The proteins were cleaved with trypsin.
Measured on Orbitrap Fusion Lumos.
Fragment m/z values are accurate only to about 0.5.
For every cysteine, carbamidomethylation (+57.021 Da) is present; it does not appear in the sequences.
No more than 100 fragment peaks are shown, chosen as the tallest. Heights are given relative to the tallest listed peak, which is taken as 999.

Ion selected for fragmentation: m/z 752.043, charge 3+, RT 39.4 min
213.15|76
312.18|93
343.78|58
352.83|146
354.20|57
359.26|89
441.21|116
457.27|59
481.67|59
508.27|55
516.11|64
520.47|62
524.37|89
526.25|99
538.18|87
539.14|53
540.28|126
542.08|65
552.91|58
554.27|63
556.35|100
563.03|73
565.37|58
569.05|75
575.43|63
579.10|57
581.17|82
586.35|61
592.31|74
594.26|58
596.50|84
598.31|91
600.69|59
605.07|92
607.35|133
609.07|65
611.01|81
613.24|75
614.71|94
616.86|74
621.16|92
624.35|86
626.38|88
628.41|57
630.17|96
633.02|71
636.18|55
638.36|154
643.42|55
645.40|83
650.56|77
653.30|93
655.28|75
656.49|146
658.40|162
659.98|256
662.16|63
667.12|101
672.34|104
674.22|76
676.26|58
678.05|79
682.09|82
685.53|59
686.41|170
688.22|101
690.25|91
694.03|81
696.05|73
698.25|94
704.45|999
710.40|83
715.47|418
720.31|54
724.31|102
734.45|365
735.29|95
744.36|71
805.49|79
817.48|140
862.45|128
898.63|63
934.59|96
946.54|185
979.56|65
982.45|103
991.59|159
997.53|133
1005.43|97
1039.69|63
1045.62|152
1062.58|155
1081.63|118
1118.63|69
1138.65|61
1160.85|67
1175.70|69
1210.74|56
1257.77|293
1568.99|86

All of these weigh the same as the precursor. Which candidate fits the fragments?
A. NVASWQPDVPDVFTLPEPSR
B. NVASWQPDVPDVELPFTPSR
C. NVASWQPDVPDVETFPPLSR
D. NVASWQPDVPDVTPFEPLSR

The answer is NVASWQPDVPDVELPFTPSR, option B. How many b and y ions match? 11 for A, 14 for B, 11 for C and 9 for D.

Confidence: 99%
Peak assignments: y6 2+ (352.83), b4-H2O (354.20), y3 (359.26), b5-H2O (540.28), y10 2+ (581.17), b11-H2O 2+ (596.50), y5 (607.35), a6 (658.40), b6 (686.41), y6 (704.45), b13-H2O 2+ (710.40), y7 (817.48), y8 (946.54), b9-H2O (979.56), b9 (997.53), y9 (1045.62), y11 (1257.77), y14 (1568.99)